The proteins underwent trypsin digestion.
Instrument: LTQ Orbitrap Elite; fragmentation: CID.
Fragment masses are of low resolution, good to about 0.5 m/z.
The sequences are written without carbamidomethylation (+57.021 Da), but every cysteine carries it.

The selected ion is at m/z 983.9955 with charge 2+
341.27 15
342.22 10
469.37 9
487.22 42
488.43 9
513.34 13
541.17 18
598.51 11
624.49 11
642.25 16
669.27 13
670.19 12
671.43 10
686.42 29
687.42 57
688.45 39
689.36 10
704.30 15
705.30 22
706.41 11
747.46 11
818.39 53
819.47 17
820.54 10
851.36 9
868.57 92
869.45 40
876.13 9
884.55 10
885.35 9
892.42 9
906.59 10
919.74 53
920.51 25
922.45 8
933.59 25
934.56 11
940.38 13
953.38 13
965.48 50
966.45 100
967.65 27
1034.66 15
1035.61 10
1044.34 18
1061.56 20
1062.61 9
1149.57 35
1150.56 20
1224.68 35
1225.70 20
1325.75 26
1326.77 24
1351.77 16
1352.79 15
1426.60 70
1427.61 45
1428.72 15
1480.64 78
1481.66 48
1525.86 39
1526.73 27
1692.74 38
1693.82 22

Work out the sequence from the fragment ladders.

Converting the precursor at m/z 983.9955 (2+) to neutral mass gives 1965.976 Da.

The y ladder begins at 19.018 (water plus a proton) and is read from the C-terminus:
y? 487.22: +468.20 = a gap, not read here
y? 747.46: +260.24 = possibly E + M, or F + L/I, or L/I + M(+15.99), or P + Y
y? 818.39: +70.93 = A
y? 933.59: +115.20 = D
y? 1061.56: +127.97 = K/Q
y? 1224.68: +163.12 = Y
y? 1325.75: +101.07 = T
y? 1426.60: +100.85 = T
y? 1525.86: +99.26 = V
Going from the last y ion to the whole peptide (MH+): 441.12 = a gap, not read here

The b series is read from the N-terminus and starts from a proton (1.007):
b? 541.17: +540.16 = a gap, not read here
b? 642.25: +101.08 = T
b? 906.59: +264.34 = possibly T + Y
b? 1034.66: +128.07 = K/Q
b? 1149.57: +114.91 = D
b? 1351.77: +202.20 = possibly A + M, or D + S, or T + T
b? 1480.64: +128.87 = E
b? 1692.74: +212.10 = possibly D + P, or L/I + V
From the last b ion to the whole peptide (MH+ - H2O): 256.23 = possibly K/Q + K/Q

Joining the ladders at b 1351.77 and y 747.46: 131.24 = M

Together the steps give <441.12>VTTY(K/Q)DAME<212.10><256.23>, with each open stretch written as its mass.

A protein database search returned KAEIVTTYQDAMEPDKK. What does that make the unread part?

The gap of 441.12 is KAEI, calculated 441.259.
The gap of 212.10 is PD, calculated 212.080.
The gap of 256.23 is KK, calculated 256.190.
Calculated mass 1965.972 Da; observed 1965.976 Da.

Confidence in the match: 0.99
Peak assignments: y4 = 487.22; a5 = 513.34; b5 = 541.17; b6-H2O = 624.49; b6 = 642.25; y6 = 747.46; y7 = 818.39; y7+i = 819.47; y15(2+) = 884.55; b8 = 906.59; y16(2+) = 919.74; y8 = 933.59; y8+i = 934.56; b9 = 1034.66; b9+i = 1035.61; y9 = 1061.56; y9+i = 1062.61; b10 = 1149.57; b10+i = 1150.56; y10 = 1224.68; y10+i = 1225.70; y11 = 1325.75; y11+i = 1326.77; b12 = 1351.77; b12+i = 1352.79; y12 = 1426.60; y12+i = 1427.61; b13 = 1480.64; b13+i = 1481.66; y13 = 1525.86; y13+i = 1526.73; b15 = 1692.74; b15+i = 1693.82